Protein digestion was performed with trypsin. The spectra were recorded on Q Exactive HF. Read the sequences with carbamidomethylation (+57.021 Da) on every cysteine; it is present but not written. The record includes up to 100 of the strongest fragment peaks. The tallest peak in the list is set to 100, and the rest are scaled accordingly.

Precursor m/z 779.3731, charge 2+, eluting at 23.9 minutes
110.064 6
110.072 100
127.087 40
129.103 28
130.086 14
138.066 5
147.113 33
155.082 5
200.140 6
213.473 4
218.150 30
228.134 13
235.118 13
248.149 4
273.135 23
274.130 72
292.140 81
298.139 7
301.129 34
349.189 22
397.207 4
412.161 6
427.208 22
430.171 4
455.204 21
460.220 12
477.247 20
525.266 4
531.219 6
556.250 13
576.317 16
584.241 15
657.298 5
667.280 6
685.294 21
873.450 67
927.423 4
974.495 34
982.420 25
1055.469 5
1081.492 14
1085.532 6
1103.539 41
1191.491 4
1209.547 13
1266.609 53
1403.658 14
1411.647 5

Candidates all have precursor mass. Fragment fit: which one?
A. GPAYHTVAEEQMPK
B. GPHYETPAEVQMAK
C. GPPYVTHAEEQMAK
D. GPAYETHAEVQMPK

Candidate B.

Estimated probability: 99%
Fragment assignments:
110.072 imm H
292.140 b3
274.130 b3-H2O
873.450 y8
1266.609 y11
1103.539 y10
127.087 a2
974.495 y9
301.129 int. HY
147.113 y1
218.150 y2
129.103 y1-H2O
982.420 b9
273.135 int. HY-CO
427.208 a4
349.189 y3
685.294 b6
455.204 b4
477.247 y4
576.317 y5
584.241 b5
1081.492 b10
130.086 y1-NH3
1403.658 y12
235.118 int. PH
228.134 int. VQ
556.250 a5
1209.547 b11
460.220 y4-NH3
298.139 int. PAE
531.219 int. HYET
200.140 y2-H2O
1085.532 y10-H2O
412.161 int. HYE-H2O
667.280 b6-H2O
155.082 b2
657.298 a6
397.207 int. PAEV
525.266 int. PAEVQ
430.171 int. HYE